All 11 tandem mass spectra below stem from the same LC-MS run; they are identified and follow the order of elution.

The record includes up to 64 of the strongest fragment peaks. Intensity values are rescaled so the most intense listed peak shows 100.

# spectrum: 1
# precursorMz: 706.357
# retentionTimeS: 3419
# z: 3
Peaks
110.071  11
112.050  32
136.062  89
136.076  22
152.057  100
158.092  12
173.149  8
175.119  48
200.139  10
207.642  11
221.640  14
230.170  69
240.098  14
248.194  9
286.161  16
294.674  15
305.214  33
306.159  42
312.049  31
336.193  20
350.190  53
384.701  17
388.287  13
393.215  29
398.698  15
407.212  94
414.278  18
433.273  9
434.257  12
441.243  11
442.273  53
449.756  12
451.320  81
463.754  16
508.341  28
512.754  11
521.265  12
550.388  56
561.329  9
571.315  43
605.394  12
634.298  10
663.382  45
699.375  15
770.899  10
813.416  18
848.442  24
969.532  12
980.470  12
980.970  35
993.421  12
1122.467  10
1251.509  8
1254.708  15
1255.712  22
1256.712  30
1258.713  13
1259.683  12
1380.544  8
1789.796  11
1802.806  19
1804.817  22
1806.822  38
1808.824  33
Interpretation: (tmtpro)-K(tmtpro)EEEC(cam)QAGAAEMR - 90%
Ion assignments: [(158.092, "y1-17"), (175.119, "y1"), (305.214, "intact tag"), (306.159, "y2"), (634.298, "y6"), (770.899, "b8^2"), (993.421, "y9"), (1122.467, "y10"), (1251.509, "y11"), (1380.544, "y12")]

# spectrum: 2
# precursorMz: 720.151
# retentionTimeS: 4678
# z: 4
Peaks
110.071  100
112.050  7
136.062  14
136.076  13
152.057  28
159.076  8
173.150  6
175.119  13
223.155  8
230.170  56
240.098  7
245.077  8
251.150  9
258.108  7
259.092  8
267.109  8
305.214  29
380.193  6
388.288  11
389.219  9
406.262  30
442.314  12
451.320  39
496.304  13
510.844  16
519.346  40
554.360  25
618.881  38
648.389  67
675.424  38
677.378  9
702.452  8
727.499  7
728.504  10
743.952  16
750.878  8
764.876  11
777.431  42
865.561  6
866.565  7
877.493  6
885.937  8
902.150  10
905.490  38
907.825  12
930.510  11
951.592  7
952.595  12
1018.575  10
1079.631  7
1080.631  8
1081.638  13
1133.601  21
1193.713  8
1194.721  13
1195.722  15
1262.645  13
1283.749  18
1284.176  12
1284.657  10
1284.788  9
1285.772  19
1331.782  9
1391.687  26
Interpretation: (tmtpro)-TIEEQLDEEHLESHK(tmtpro)K(tmtpro) - 99%
Ion assignments: [(110.071, "imm. H"), (223.155, "HL-28 internal"), (240.098, "EQ-18 internal"), (245.077, "DE internal"), (251.150, "HL internal"), (258.108, "EQ internal"), (259.092, "EE internal"), (267.109, "EH internal"), (305.214, "intact tag"), (380.193, "EHL internal"), (406.262, "b1"), (442.314, "y2^2"), (451.320, "y1"), (496.304, "y7^3"), (510.844, "y3^2"), (519.346, "b2"), (554.360, "y4^2"), (618.881, "y5^2"), (648.389, "b3"), (675.424, "y6^2"), (743.952, "y7^2"), (764.876, "b10^2"), (777.431, "b4"), (877.493, "a5"), (885.937, "b12^2"), (905.490, "b5"), (930.510, "y10^2"), (1018.575, "b6"), (1133.601, "b7"), (1262.645, "b8"), (1391.687, "b9")]

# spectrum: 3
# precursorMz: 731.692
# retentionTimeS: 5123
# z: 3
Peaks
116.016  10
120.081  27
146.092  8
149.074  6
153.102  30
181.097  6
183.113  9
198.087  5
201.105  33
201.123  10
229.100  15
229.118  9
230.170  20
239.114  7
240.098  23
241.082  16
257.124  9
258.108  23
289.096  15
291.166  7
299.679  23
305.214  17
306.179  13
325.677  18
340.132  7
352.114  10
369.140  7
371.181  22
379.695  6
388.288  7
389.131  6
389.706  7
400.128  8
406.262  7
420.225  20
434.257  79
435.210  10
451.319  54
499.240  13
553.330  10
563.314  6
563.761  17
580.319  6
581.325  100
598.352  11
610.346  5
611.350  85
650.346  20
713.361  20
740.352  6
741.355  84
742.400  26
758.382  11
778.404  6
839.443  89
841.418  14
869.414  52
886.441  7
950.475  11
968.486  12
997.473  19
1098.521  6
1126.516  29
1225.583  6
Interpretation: (tmtpro)-EFC(cam)QQEVEPMC(cam)K(tmtpro) - 99%
Ion assignments: [(120.081, "imm. F"), (201.105, "PM-28 internal"), (201.123, "EV-28 internal"), (229.100, "PM internal"), (229.118, "EV internal"), (240.098, "QE-18 internal"), (257.124, "QQ internal"), (258.108, "QE internal"), (289.096, "C(cam)Q internal"), (305.214, "intact tag"), (306.179, "y2^2"), (389.131, "PMC(cam) internal"), (406.262, "a1"), (420.225, "y4^2"), (434.257, "b1"), (451.319, "y1"), (553.330, "a2"), (563.314, "b2-18"), (581.325, "b2"), (611.350, "y2"), (713.361, "a3"), (741.355, "b3"), (839.443, "y4"), (841.418, "a4"), (869.414, "b4"), (950.475, "y5-18"), (968.486, "y5"), (997.473, "b5"), (1098.521, "a6"), (1126.516, "b6"), (1225.583, "b7")]

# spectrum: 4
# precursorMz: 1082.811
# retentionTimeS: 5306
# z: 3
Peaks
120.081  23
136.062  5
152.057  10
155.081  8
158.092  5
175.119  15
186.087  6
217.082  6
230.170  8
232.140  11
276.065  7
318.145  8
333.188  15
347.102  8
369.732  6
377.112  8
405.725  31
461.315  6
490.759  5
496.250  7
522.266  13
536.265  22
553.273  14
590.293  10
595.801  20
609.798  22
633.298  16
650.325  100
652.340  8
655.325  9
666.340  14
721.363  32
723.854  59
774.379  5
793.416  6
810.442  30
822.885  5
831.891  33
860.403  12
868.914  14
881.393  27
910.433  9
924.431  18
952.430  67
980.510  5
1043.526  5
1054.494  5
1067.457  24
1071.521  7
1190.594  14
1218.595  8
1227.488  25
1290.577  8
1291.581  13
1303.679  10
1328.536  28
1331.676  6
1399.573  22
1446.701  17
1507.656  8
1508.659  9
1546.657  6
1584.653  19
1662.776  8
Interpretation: (tmtpro)-RFSDTC(cam)FLDTDGQATC(cam)DAC(cam)APGYTGR - 99%
Ion assignments: [(120.081, "imm. F"), (155.081, "PG internal"), (158.092, "y1-17"), (175.119, "y1"), (186.087, "GQ internal"), (217.082, "DT internal"), (232.140, "y2"), (276.065, "C(cam)D internal"), (318.145, "PGY internal"), (333.188, "y3"), (347.102, "C(cam)DA internal"), (377.112, "DTC(cam) internal"), (405.725, "b4^2"), (461.315, "b1"), (496.250, "y4"), (536.265, "b6^2"), (553.273, "y5"), (609.798, "b7^2"), (633.298, "y6-17"), (650.325, "y6"), (666.340, "b8^2"), (721.363, "y7"), (723.854, "b9^2"), (774.379, "b10^2"), (793.416, "b4-17"), (810.442, "b4"), (822.885, "b11-18^2"), (831.891, "b11^2"), (860.403, "b12^2"), (881.393, "y8"), (924.431, "b13^2"), (952.430, "y9"), (1043.526, "a6"), (1054.494, "b6-17"), (1067.457, "y10"), (1071.521, "b6"), (1190.594, "a7"), (1218.595, "b7"), (1227.488, "y11"), (1303.679, "a8"), (1328.536, "y12"), (1331.676, "b8"), (1399.573, "y13"), (1446.701, "b9"), (1584.653, "y15"), (1662.776, "b11")]

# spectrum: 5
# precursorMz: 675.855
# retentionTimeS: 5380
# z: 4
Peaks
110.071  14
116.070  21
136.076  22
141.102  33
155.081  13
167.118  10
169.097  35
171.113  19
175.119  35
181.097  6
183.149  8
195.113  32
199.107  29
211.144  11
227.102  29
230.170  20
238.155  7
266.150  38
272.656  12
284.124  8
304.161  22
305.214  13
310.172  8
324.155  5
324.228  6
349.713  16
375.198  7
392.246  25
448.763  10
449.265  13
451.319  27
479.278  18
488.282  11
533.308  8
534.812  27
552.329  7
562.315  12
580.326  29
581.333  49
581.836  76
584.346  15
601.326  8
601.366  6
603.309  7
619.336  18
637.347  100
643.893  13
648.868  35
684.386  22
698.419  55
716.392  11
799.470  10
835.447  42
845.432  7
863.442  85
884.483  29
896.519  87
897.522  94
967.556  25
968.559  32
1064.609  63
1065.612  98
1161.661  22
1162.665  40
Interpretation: (tmtpro)-K(tmtpro)TDDVEAM(ox)SSQPALALDER - 90%
Ion assignments: [(175.119, "y1"), (304.161, "y2"), (305.214, "intact tag"), (534.812, "b4^2"), (584.346, "b5^2"), (603.309, "y5"), (648.868, "b6^2"), (684.386, "b7^2"), (716.392, "y6"), (884.483, "y8")]
Likely also present: (tmtpro)-SSTGPEPPAPTPLLAER [z=3] - y3 375.198, b2 479.278, y4 488.282, b3 580.326, y5 601.366, b4 637.347, y6 698.419, y7 799.470, b6 863.442, y8 896.519, y9 967.556, y10 1064.609, y11 1161.661

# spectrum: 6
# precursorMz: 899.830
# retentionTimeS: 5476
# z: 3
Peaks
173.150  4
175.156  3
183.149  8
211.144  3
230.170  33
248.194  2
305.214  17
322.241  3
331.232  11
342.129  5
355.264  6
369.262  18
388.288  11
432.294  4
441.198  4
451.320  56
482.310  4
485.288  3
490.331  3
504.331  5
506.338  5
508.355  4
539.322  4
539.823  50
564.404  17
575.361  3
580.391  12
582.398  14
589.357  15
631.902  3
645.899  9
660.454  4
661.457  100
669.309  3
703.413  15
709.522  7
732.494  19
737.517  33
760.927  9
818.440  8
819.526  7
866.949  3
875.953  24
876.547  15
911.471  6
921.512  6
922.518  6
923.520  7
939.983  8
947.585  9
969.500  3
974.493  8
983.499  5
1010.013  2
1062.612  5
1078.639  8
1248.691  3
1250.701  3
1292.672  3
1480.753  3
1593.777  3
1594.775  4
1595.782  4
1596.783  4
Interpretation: (tmtpro)-K(tmtpro)PEDVLDDDDAGSAPLK(tmtpro) - 99%
Ion assignments: [(183.149, "PL-28 internal"), (211.144, "PL internal"), (305.214, "intact tag"), (331.232, "y3^2"), (342.129, "PED internal"), (369.262, "b1^2"), (441.198, "PEDV internal"), (451.320, "y1"), (482.310, "b3^2"), (539.823, "b4^2"), (564.404, "y2"), (589.357, "b5^2"), (645.899, "b6^2"), (661.457, "y3"), (669.309, "PEDVLD internal"), (703.413, "b7^2"), (709.522, "a1"), (732.494, "y4"), (737.517, "b1"), (760.927, "b8^2"), (818.440, "b9^2"), (819.526, "y5"), (866.949, "b10-18^2"), (875.953, "b10^2"), (876.547, "y6"), (911.471, "b11^2"), (939.983, "b12^2"), (947.585, "y7"), (974.493, "b13-18^2"), (983.499, "b13^2"), (1010.013, "b14-18^2"), (1062.612, "y8"), (1078.639, "b4"), (1292.672, "y10")]

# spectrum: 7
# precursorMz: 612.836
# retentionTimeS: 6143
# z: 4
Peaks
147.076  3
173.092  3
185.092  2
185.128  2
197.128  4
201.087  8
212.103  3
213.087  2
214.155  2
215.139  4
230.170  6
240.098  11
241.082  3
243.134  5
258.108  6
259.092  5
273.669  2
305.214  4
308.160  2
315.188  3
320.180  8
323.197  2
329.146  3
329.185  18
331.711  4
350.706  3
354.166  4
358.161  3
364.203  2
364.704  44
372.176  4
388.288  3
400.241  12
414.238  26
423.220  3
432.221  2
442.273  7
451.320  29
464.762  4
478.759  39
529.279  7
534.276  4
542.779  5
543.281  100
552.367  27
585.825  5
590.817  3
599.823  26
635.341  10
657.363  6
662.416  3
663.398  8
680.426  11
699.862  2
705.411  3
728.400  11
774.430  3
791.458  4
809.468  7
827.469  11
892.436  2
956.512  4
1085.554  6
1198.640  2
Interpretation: (tmtpro)-HSQAVEELAEQLEQTK(tmtpro) - 99%
Ion assignments: [(173.092, "AE-28 internal"), (185.128, "LA internal"), (201.087, "AE internal"), (215.139, "EL-28 internal"), (240.098, "EQ-18 internal"), (241.082, "EE-18 internal"), (243.134, "EL internal"), (258.108, "EQ internal"), (259.092, "EE internal"), (305.214, "intact tag"), (320.180, "b3-18^2"), (329.146, "AEQ internal"), (329.185, "b3^2"), (331.711, "y3-18^2"), (354.166, "EEL-18 internal"), (358.161, "VEE internal"), (364.704, "b4^2"), (372.176, "EEL internal"), (414.238, "b5^2"), (442.273, "b1"), (451.320, "y1"), (478.759, "b6^2"), (534.276, "b7-18^2"), (543.281, "b7^2"), (552.367, "y2"), (590.817, "b8-18^2"), (599.823, "b8^2"), (635.341, "b9^2"), (657.363, "b3"), (662.416, "y3-18"), (663.398, "y3-17"), (680.426, "y3"), (699.862, "b10^2"), (728.400, "b4"), (791.458, "y4-18"), (809.468, "y4"), (827.469, "b5"), (956.512, "b6"), (1085.554, "b7"), (1198.640, "b8")]

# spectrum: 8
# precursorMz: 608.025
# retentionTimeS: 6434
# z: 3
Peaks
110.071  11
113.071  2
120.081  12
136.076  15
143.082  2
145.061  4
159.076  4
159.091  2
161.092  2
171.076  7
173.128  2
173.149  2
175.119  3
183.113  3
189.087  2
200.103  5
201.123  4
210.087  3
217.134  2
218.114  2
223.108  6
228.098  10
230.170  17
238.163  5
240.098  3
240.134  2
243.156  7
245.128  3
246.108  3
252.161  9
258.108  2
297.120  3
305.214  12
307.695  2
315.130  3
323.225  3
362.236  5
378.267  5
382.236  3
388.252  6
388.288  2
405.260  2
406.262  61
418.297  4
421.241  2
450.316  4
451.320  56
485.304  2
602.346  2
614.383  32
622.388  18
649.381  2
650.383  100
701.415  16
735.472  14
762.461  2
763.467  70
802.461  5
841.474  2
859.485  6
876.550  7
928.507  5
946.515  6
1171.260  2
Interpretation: (tmtpro)-TPFLLSGTSYK(tmtpro) - 99%
Ion assignments: [(120.081, "imm. F"), (136.076, "imm. Y"), (145.061, "SG internal"), (159.076, "GT internal"), (161.092, "TS-28 internal"), (171.076, "TS-18 internal"), (173.128, "LS-28 internal"), (183.113, "LS-18 internal"), (189.087, "TS internal"), (201.123, "LS internal"), (217.134, "PF-28 internal"), (228.098, "SGT-18 internal"), (245.128, "PF internal"), (246.108, "SGT internal"), (305.214, "intact tag"), (307.695, "y2^2"), (378.267, "a1"), (406.262, "b1"), (421.241, "y5-18^2"), (451.320, "y1"), (485.304, "b2-18"), (602.346, "parent-17^3"), (614.383, "y2"), (622.388, "a3"), (650.383, "b3"), (701.415, "y3"), (735.472, "a4"), (763.467, "b4"), (802.461, "y4"), (841.474, "y5-18"), (859.485, "y5"), (876.550, "b5"), (928.507, "y6-18"), (946.515, "y6")]

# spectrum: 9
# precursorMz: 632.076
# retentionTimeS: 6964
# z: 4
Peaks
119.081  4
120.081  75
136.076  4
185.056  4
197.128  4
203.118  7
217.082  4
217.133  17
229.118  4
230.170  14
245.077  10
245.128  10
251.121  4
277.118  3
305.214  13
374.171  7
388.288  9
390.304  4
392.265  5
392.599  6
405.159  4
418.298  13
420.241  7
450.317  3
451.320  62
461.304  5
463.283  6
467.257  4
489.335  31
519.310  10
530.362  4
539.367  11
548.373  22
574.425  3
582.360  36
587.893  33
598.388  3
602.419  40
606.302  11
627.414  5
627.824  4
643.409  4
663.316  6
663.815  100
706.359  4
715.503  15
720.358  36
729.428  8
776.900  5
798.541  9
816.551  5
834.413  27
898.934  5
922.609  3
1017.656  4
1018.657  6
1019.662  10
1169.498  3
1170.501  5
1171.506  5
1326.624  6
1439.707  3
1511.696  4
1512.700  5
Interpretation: (tmtpro)-DRTQQYDDLIDEFMK(tmtpro) - 99%
Ion assignments: [(120.081, "imm. F"), (136.076, "imm. Y"), (217.082, "DE-28 internal"), (229.118, "DL internal"), (245.077, "DE internal"), (277.118, "EF internal"), (305.214, "intact tag"), (420.241, "b1"), (451.320, "y1"), (467.257, "b5^2"), (582.360, "y2"), (606.302, "b7^2"), (627.824, "parent-17^4"), (663.815, "b8^2"), (706.359, "y9-18^2"), (720.358, "b9^2"), (729.428, "y3"), (776.900, "b10^2"), (834.413, "b11^2"), (898.934, "b12^2"), (1326.624, "b8"), (1439.707, "b9")]

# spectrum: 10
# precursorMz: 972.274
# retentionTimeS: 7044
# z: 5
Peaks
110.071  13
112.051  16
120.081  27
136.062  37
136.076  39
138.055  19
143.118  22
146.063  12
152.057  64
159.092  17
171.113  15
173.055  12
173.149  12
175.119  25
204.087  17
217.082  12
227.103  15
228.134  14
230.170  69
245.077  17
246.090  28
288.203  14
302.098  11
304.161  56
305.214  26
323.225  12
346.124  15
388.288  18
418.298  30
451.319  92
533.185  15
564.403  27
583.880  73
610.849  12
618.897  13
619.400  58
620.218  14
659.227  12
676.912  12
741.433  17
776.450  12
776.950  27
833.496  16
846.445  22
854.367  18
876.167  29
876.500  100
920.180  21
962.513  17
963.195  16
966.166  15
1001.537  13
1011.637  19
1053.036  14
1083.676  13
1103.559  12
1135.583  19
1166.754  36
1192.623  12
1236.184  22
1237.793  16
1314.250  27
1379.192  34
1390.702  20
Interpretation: (ac)-MMNNSGYSDAGLGLGDETDEMPSTEK(tmtpro)DLAEDAPWK(tmtpro)K(tmtpro) - 90%
Ion assignments: [(136.076, "imm. Y"), (143.118, "GL-28 internal"), (146.063, "a1"), (159.092, "imm. W"), (171.113, "GL internal"), (173.055, "GD internal"), (217.082, "TD internal"), (228.134, "GLG internal"), (245.077, "DE internal"), (246.090, "MN internal"), (302.098, "GDE internal"), (305.214, "intact tag"), (346.124, "DET internal"), (451.319, "y1"), (533.185, "b4"), (583.880, "y4^2"), (619.400, "y5^2"), (620.218, "b5"), (659.227, "b6-18"), (676.912, "y6^2"), (741.433, "y7^2"), (776.950, "y8^2"), (833.496, "y9^2"), (876.500, "y15^3"), (920.180, "y16^3"), (962.513, "PSTEK(tmtpro)D internal"), (963.195, "y17^3"), (1001.537, "y18^3"), (1135.583, "y22^3"), (1166.754, "y4"), (1237.793, "y5"), (1314.250, "y15^2")]

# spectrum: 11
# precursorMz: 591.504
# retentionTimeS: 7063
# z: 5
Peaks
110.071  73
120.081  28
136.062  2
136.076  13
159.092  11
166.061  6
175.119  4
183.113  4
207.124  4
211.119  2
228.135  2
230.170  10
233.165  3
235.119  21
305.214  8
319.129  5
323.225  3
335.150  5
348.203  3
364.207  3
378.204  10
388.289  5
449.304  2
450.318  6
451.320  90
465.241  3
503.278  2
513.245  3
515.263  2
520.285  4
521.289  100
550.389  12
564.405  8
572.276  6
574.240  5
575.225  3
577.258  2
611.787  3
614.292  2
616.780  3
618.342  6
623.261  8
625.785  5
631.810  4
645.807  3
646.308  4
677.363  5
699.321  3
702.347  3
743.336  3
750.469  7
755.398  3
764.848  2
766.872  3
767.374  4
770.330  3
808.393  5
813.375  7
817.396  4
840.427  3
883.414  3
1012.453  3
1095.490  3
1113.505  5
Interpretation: (tmtpro)-TDPHLC(cam)DFLETHFLDEEVK(tmtpro) - 99%
Ion assignments: [(110.071, "imm. H"), (120.081, "imm. F"), (207.124, "PH-28 internal"), (235.119, "PH internal"), (305.214, "intact tag"), (348.203, "PHL internal"), (378.204, "b4^2"), (451.320, "y1"), (503.278, "b2-18"), (513.245, "HFLD internal"), (521.289, "b2"), (550.389, "y2"), (572.276, "b7^2"), (618.342, "b3"), (623.261, "PHLC(cam)D internal"), (645.807, "b8^2"), (646.308, "b8^2 iso1"), (702.347, "b9^2"), (755.398, "b4"), (766.872, "b10^2"), (767.374, "b10^2 iso1"), (770.330, "PHLC(cam)DF internal"), (808.393, "b11-18^2"), (817.396, "b11^2")]

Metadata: Organism(s): Homo sapiens. The protease used was trypsin. MS/MS on Orbitrap Exploris 480, fragmentation by HCD.